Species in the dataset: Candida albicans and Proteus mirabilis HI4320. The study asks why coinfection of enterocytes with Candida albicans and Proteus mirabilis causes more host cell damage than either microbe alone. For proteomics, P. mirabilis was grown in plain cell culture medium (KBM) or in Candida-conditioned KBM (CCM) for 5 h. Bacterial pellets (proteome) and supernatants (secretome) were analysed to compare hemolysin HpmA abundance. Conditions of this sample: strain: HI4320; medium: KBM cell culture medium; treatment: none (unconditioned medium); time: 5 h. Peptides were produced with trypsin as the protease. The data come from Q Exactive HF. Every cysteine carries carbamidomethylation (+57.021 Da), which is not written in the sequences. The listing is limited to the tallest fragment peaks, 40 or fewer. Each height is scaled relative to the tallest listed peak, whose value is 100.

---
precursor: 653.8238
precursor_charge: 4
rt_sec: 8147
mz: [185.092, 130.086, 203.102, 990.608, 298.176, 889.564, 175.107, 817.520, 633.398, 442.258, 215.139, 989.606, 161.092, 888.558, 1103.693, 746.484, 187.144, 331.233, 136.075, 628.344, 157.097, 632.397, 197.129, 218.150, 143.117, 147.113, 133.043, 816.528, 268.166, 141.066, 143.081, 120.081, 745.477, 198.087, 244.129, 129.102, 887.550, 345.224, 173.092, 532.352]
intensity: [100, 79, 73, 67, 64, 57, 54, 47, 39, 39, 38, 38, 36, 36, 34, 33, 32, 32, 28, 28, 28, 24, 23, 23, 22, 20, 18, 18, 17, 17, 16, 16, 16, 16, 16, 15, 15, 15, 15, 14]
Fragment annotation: [(120.081, "imm(F)"), (136.075, "imm(Y)"), (161.092, "a2"), (345.224, "y3"), (442.258, "y8++"), (628.344, "y6")]
Best candidate: TSGTGLLYATFSHYDDVRPGEIGR - 60%; else another sequence or form - 40%
Neutral mass: 2611.266 Da